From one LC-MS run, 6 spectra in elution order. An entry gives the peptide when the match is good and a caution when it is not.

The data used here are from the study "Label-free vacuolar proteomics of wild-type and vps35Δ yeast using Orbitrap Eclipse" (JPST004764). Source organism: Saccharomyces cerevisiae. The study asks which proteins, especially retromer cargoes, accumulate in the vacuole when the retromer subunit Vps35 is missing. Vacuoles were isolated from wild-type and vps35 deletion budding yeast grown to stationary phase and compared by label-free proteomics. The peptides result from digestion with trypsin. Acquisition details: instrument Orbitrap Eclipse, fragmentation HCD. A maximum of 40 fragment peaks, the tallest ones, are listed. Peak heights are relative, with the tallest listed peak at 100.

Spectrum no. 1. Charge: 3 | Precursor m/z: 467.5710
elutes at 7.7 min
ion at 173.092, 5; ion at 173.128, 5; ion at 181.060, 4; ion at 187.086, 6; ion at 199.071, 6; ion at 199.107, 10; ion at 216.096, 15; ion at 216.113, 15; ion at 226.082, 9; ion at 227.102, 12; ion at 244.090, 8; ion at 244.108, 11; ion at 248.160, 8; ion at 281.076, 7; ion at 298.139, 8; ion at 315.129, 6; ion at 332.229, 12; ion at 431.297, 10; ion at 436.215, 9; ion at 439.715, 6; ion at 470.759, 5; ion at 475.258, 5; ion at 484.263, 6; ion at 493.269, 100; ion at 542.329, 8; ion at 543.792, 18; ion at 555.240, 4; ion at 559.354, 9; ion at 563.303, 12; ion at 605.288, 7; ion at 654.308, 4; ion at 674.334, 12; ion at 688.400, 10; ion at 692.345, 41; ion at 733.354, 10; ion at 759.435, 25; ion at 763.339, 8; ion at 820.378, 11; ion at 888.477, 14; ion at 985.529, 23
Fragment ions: 332.229 y2 +K(cam)K, 431.297 y3 +V, 559.354 y4 +Q, 688.400 y5 +E, 759.435 y6 +A, 888.477 y7 +E, 985.529 y8 +P, 493.269 y8^2, 543.792 y9^2 +T, 244.090 b2 +NE, 315.129 b3 +A, 542.329 y4-NH3, 484.263 y8-H2O^2, 226.082 b2-H2O, 216.096 a2, 173.092 internal-AT, 199.107 internal-TP, 227.102 internal-PE, 298.139 internal-PEA, 555.240 internal-PEAEQ, 654.308 internal-PEAEQV
Sequence: NEATPEAEQVK(cam)K
Chance of being right: 0.70

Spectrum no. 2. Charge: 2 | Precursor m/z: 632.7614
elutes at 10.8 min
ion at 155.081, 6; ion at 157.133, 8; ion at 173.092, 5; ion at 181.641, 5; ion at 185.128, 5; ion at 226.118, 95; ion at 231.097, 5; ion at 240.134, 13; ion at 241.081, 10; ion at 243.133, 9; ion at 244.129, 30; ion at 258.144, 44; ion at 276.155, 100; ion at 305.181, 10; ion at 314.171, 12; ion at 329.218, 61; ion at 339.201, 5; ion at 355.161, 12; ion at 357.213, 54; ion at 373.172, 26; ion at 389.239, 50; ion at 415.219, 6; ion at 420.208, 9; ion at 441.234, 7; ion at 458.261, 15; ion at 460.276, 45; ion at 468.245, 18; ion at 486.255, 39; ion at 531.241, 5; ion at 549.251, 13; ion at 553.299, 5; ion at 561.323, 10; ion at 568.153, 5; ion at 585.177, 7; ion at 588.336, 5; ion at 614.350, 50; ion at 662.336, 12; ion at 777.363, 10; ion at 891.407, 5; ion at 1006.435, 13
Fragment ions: 305.181 y3 +GTK, 420.208 y4 +D, 549.251 y5 +E, 662.336 y6 +L, 777.363 y7 +D, 891.407 y8 +N, 1006.435 y9 +D, 531.241 y5-H2O, 241.081 b2-H2O, 585.177 b5-H2O, 231.097 a2
Sequence: EEDNDLEDGTK
Chance of being right: 0.90
Modifications: none
Taxon: Saccharomyces cerevisiae
Cleavage: one end was not made by the enzyme

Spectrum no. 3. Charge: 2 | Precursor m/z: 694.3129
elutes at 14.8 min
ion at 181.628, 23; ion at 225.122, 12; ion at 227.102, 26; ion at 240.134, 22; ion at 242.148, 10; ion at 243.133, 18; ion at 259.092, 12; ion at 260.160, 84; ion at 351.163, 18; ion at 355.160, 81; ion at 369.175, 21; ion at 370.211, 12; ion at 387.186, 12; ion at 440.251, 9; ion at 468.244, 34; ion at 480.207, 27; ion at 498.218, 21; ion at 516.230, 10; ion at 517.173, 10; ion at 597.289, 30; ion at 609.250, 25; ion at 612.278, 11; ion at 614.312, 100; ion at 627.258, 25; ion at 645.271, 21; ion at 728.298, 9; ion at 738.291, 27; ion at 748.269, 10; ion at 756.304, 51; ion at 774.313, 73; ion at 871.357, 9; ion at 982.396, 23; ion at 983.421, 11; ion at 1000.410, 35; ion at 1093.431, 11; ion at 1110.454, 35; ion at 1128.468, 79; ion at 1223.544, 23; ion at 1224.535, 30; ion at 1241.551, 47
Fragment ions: 260.160 y2 +LQ, 614.312 y5 +PEQ, 387.186 b3 +EKE, 516.230 b4 +E, 645.271 b5 +E, 774.313 b6 +E, 871.357 b7 +P, 1000.410 b8 +E, 1128.468 b9 +Q, 1241.551 b10 +L, 242.148 y2-H2O, 243.133 y2-NH3, 597.289 y5-NH3, 983.421 y8-H2O, 240.134 b2-H2O, 369.175 b3-H2O, 498.218 b4-H2O, 627.258 b5-H2O, 756.304 b6-H2O, 982.396 b8-H2O, 1110.454 b9-H2O, 1223.544 b10-H2O, 612.278 b10-H2O^2, 227.102 internal-EP, 259.092 internal-EE, 355.160 internal-PEQ, 468.244 internal-PEQL, 517.173 internal-EEEE
Sequence: EKEEEEPEQLQ
Chance of being right: 0.99
Modifications: none
Taxon: Saccharomyces cerevisiae
Cleavage: one end was not made by the enzyme

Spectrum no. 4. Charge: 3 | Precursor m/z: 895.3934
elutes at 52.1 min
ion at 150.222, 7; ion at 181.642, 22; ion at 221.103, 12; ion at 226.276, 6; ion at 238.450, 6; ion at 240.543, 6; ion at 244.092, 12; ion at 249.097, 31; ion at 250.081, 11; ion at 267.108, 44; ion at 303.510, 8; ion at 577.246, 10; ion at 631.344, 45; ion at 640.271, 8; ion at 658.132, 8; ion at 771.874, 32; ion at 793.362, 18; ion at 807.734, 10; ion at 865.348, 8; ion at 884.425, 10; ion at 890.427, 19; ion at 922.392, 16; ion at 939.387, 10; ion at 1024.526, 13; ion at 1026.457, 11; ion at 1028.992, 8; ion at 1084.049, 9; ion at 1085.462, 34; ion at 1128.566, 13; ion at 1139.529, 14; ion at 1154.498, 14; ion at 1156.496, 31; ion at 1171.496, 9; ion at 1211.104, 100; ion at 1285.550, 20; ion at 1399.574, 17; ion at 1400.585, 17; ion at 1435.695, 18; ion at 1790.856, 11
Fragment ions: 793.362 y7, 922.392 y8 +E, 1085.462 y9 +Y, 1156.496 y10 +A, 1285.550 y11 +E, 1399.574 y12 +N, 1171.496 b10, 939.387 b8-NH3, 1154.498 b10-NH3, 577.246 b10-H2O^2, 1400.585 y12 iso1
Sequence: QESIHETMSQINEAYETLSDDDK at M+1
Chance of being right: 0.90
Modifications: none
Taxon: Saccharomyces cerevisiae

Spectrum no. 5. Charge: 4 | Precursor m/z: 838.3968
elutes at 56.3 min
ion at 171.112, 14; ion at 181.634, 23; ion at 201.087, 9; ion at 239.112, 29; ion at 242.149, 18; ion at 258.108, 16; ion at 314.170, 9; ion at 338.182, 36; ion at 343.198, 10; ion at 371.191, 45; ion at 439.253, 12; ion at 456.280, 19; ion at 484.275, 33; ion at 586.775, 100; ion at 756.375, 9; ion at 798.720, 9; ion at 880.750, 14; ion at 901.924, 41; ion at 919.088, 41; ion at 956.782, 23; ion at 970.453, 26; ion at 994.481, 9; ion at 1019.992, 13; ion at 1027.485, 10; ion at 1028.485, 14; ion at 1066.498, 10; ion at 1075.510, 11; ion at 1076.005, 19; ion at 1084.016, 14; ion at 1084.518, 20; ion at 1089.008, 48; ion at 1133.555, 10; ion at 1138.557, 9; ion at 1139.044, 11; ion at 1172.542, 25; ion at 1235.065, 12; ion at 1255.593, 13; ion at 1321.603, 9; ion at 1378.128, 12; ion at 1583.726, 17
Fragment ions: 1172.542 y9, 586.775 y9^2, 901.924 y15^2, 970.453 y16^2 +H, 1019.992 y17^2 +V, 1084.016 y18^2 +Q, 1133.555 y19^2 +V, 171.112 b2 +LG, 242.149 b3 +A, 371.191 b4 +E, 484.275 b5 +L, 343.198 a4, 456.280 a5, 201.087 internal-AE, 258.108 internal-GAE, 314.170 internal-AEL, 1084.518 y18^2 iso1
Sequence: LGAELIDM(ox)DQ(-nh3)VQVHPTGFIDPNDRENNWK
Chance of being right: 0.35

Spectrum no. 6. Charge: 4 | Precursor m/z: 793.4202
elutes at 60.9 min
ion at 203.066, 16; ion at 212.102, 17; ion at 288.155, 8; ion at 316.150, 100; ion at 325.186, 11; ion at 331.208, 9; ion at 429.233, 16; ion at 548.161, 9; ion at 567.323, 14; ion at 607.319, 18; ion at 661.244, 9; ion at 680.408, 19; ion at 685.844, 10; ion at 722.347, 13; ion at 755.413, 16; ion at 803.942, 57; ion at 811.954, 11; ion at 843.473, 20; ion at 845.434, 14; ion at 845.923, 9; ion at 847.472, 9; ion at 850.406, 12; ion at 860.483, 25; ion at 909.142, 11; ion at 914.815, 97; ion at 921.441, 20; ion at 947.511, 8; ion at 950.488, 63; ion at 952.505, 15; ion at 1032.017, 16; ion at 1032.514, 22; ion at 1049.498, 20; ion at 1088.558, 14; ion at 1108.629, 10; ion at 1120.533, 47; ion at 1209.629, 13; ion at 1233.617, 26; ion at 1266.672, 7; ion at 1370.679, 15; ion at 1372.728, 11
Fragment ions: 331.208 y3 +GVR, 607.319 y5 +FE, 722.347 y6 +D, 850.406 y7 +Q, 921.441 y8 +A, 1049.498 y9 +Q, 1120.533 y10 +A, 1233.617 y11 +L, 1370.679 y12 +H, 685.844 y12^2, 950.488 y17^2, 1032.017 y18^2 +Y, 1088.558 y19^2 +L, 1209.629 y21^2 +GK(cam), 914.815 y24^3 +PNI, 952.505 y25^3 +L, 203.066 b2 +SD, 316.150 b3 +L, 429.233 b4 +L, 1108.629 b10, 288.155 a3, 212.102 internal-PN, 325.186 internal-LPN, 567.323 internal-PNIGK(cam), 680.408 internal-PNIGK(cam)L, 1032.514 y18^2 iso1
Sequence: SDLLPNIGK(cam)LYPLATFHLAQAQDFEGVR
Chance of being right: 0.70